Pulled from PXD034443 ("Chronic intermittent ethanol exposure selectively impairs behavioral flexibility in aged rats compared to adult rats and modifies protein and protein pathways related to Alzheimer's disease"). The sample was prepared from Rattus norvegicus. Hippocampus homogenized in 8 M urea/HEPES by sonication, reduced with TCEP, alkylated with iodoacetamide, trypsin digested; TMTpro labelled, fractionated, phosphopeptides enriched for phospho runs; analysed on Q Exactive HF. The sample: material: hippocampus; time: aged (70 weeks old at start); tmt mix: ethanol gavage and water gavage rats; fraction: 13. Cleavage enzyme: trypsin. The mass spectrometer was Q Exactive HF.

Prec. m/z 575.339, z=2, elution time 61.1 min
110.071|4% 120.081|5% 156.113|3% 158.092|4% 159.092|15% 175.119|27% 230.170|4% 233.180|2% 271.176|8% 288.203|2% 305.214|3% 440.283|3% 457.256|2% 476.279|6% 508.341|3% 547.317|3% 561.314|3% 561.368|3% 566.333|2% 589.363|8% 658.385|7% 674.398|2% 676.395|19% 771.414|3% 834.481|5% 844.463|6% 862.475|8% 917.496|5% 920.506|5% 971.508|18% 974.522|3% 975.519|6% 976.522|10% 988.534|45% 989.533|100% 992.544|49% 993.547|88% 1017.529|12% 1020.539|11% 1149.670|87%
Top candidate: (+304.21)-GNLSWLR
Match confidence: 99%
Other possibilities: none close
Theoretical neutral mass: 1148.6627 Da
Backbone bonds with an ion: 5 of 6
Protein: Osteoclast-stimulating factor 1 (Ostf1, Q6P686)
Neutral mass: 1148.663 Da
Residues whose order the peaks leave open: G1-N2
Peaks accounted for: 158.092 (y1-17), 159.092 (immonium W), 175.119 (y1), 271.176 (y2-17), 288.203 (y2), 305.214 (intact tag), 457.256 (y3-17), 476.279 (b2), 561.314 (y4), 561.368 (a3), 566.333 (prec-18^2+), 589.363 (b3), 658.385 (b4-18), 674.398 (y5), 676.395 (b4), 771.414 (y6-17), 834.481 (a5), 844.463 (b5-18), 862.475 (b5), 1149.670 (prec)